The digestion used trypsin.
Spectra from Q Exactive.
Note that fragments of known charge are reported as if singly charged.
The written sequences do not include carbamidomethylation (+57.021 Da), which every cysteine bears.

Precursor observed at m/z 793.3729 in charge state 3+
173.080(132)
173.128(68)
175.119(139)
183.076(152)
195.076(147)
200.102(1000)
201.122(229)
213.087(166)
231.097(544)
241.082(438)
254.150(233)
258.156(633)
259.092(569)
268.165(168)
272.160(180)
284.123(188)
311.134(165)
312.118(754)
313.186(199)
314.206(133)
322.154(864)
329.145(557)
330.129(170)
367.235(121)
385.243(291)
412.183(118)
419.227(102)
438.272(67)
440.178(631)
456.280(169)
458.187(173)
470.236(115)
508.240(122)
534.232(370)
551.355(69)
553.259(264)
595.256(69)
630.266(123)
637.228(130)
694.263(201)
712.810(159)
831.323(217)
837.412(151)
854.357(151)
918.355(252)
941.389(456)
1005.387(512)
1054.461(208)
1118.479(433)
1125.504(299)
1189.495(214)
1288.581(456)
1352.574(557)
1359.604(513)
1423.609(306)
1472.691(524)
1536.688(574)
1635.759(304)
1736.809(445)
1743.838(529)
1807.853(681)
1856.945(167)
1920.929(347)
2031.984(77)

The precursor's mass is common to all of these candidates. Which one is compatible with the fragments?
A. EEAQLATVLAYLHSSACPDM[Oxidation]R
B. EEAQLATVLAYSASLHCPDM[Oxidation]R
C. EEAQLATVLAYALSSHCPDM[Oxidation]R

(C)
How many b and y ions does each candidate match? 16 for A, 17 for B and 19 for C.

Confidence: 0.99
Marked peaks: 173.128 = int(TV-CO), 175.119 = y1, 200.102 = int(AQ), 201.122 = int(TV), 213.087 = int(PD), 231.097 = a2, 241.082 = b2-H2O, 254.150 = int(ATV-H2O), 258.156 = y2-CH4SO, 259.092 = b2, 272.160 = int(ATV), 311.134 = int(EAQ-H2O), 312.118 = b3-H2O, 313.186 = int(AQL), 314.206 = int(TVL), 322.154 = y2, 329.145 = int(EAQ), 330.129 = b3, 385.243 = int(LATV), 419.227 = int(LAYA), 440.178 = b4-H2O, 458.187 = b4, 470.236 = y4-CH4SO, 534.232 = y4, 553.259 = b5-H2O, 595.256 = y10^2+, 630.266 = y5-CH4SO, 694.263 = y5, 831.323 = y6, 854.357 = y7-CH4SO, 918.355 = y7, 941.389 = y8-CH4SO, 1005.387 = y8, 1118.479 = y9, 1125.504 = y10-CH4SO, 1352.574 = y11, 1359.604 = y12-CH4SO, 1423.609 = y12, 1472.691 = y13-CH4SO, 1536.688 = y13, 1635.759 = y14, 1736.809 = y15, 1743.838 = y16-CH4SO, 1807.853 = y16, 1920.929 = y17